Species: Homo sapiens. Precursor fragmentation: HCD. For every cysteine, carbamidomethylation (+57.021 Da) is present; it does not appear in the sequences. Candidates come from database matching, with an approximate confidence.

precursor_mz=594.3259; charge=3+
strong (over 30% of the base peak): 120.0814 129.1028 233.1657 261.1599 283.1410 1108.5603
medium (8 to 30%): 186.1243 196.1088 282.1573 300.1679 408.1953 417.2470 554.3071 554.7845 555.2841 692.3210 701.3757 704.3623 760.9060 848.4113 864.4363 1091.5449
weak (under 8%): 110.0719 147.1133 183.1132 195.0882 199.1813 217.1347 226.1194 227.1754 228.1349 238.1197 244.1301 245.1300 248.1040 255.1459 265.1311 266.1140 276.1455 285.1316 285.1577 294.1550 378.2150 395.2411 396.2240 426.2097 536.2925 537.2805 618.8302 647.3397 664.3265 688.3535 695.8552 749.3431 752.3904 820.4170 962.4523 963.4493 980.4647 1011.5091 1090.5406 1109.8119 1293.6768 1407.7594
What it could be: {"FLINGKPFYFHGVNK": "99%"}
Molecular formula: C88H125N21O19; Intensity explained: 81%; Protein's organism: Homo sapiens; Neutral mass: 1779.956 Da; Order taken from the database: F1-L2, G12-V13
Matched peaks:
mz,ion
110.0719,imm. H
120.0814,imm. F
129.1028,y1-H2O
147.1133,y1
186.1243,int(GK)
195.0882,int(HG)
199.1813,int(LI-CO)
217.1347,int(PF-CO)
227.1754,int(LI)
228.1349,int(IN)
233.1657,a2
244.1301,y2-NH3
245.1300,int(PF)
261.1599,b2
285.1577,int(ING)
294.1550,int(HGV)
300.1679,int(NGK)
408.1953,int(PFY)
417.2470,y4
537.2805,y5-NH3
554.3071,y5
554.7845,y9²⁺
555.2841,y9²⁺ isotope
618.8302,y10²⁺
647.3397,y11²⁺
692.3210,int(PFYFH)
695.8552,y12-NH3²⁺
701.3757,y6
704.3623,y12²⁺
749.3431,int(PFYFHG)
752.3904,b13-NH3²⁺
760.9060,b13²⁺
864.4363,y7
1011.5091,y8
1091.5449,y9-NH3
1108.5603,y9
1293.6768,y11